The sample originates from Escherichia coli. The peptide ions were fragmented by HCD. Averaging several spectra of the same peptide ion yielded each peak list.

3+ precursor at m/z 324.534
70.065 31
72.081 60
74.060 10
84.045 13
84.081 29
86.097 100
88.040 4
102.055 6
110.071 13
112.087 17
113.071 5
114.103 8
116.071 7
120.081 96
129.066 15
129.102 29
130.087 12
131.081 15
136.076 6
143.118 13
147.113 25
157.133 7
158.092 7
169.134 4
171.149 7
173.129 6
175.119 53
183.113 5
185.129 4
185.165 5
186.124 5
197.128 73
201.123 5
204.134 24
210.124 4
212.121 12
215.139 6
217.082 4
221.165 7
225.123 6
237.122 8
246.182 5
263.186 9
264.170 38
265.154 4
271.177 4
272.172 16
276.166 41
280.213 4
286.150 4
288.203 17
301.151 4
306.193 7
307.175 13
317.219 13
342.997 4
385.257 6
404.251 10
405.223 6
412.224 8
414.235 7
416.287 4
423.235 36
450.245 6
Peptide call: KGDLAAVAVK
How sure: 0.99
Other candidates: nothing close
Theoretical neutral mass: 970.5811 Da | Bond coverage: 7 of 9 | From protein: tRNA hydroxylation protein P (trhP, P76403) | Protein's organism: Escherichia coli | Residues whose order the peaks leave open: K1-G2
Assignments: immonium V at 72.08, y1++ at 74.06, immonium K-NH3 at 84.08, immonium L/I at 86.10, immonium D at 88.04, y1-H2O at 129.10, y1-NH3 at 130.09, y1 at 147.11, b2 at 186.12, y2 at 246.18, b3 at 301.15, y3 at 317.22, b4 at 414.24, y4 at 416.29